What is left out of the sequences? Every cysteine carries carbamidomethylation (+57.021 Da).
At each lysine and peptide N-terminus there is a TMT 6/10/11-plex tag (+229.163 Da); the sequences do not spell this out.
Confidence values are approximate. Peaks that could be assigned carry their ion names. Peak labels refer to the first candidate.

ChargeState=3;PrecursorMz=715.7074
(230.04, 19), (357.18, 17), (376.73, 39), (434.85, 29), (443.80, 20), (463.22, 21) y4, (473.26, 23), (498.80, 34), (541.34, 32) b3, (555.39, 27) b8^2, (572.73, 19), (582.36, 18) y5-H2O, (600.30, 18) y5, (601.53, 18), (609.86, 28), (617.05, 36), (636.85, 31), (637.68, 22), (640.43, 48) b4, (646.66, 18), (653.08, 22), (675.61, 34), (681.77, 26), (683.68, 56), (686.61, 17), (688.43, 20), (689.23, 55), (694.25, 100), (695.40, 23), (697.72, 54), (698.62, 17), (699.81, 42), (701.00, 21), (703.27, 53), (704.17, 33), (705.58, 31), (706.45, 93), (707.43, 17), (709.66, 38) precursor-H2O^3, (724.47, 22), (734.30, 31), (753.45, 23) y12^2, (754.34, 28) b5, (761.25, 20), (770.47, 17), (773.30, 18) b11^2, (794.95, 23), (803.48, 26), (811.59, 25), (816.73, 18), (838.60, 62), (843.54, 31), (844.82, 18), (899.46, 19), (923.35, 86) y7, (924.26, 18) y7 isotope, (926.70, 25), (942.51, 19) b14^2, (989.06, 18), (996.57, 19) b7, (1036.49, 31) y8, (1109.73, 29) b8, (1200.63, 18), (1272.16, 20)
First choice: LPTVNNQLIYCHSNSR, 0.99
Mods: only the fixed ones
Elemental formula: C89[13C]4H150N27[15N]O28S
Precursor mass error: +0.2 ppm
Share of listed intensity explained: 24%
From protein: Calpain-5 (CAPN5, O15484)
Protein positions: 140-155
Taxon: Homo sapiens
Precursor neutral mass: 2144.100 Da
Residues the ladder does not order: L1-T3, N6-Q7, Y10-C11, S13-N14, S15-R16

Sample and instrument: Origin (species): Homo sapiens. Proteins were cut into peptides with trypsin. MS2 spectra: CID, acquired on Orbitrap Fusion. Fragment tolerance: 0.5 m/z.